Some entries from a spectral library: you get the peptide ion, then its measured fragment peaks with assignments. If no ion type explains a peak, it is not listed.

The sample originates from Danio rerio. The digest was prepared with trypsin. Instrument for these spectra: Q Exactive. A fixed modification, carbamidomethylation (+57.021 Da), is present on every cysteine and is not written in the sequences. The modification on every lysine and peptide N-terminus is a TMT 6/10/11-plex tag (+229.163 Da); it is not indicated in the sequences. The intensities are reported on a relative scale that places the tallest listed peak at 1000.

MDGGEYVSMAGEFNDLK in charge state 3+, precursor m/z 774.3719
104.054 : 114 Imm-M; 120.081 : 333 Imm-F; 136.076 : 726 Imm-Y; 230.170 : 352 whole tag; 376.276 : 553 y1; 476.239 : 112 b2; 489.361 : 436 y2; 604.386 : 113 y3
691.329 : 226 a5; 718.431 : 128 y4; 719.322 : 1000 b5; 854.394 : 118 a6; 865.501 : 88 y5; 882.389 : 793 b6; 981.454 : 203 b7; 1050.476 : 438 b8-H2O
1051.572 : 108 y7; 1068.488 : 269 b8
Match confidence: almost certain, 99%

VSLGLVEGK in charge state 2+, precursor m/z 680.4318
230.171 : 1000 whole tag; 301.244 : 223 a1; 329.239 : 142 b1; 376.276 : 178 y1; 416.271 : 180 b2; 433.298 : 123 y2; 562.340 : 224 y3; 699.460 : 160 b5
Match confidence: almost certain, 99%